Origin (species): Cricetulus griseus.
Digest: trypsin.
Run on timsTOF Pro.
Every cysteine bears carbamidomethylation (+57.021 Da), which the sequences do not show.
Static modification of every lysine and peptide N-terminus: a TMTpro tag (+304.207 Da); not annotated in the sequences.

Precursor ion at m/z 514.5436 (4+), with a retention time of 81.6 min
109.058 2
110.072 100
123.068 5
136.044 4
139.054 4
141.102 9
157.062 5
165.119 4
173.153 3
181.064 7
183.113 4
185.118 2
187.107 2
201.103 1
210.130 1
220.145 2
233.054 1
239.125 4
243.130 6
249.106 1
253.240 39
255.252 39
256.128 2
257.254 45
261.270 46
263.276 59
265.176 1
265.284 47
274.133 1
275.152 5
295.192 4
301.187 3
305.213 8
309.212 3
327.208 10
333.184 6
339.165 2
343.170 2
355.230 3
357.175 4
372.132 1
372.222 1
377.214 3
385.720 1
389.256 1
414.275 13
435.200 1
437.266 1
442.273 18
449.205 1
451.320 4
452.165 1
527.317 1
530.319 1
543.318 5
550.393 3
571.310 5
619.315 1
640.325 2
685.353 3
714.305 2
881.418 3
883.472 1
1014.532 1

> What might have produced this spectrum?
HENLENIDVHVK (0.95)

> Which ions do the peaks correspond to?
110.072: H immonium, 442.273: b1, 414.275: a1, 305.213: tag ion, 571.310: b2, 543.318: a2, 451.320: y1, 357.175: int ENL, 685.353: b3, 301.187: y5+++, 550.393: y2, 339.165: int ENL-H2O

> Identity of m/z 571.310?
That peak, m/z 571.310, is b2: the first 2 residues (HE), charge 1+.

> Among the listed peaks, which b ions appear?
b1, b2 and b3.

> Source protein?
Leukocyte elastase inhibitor (Serpinb1, G3GWX6), residues 261 to 272.

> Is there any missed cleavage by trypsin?
No missed cleavages.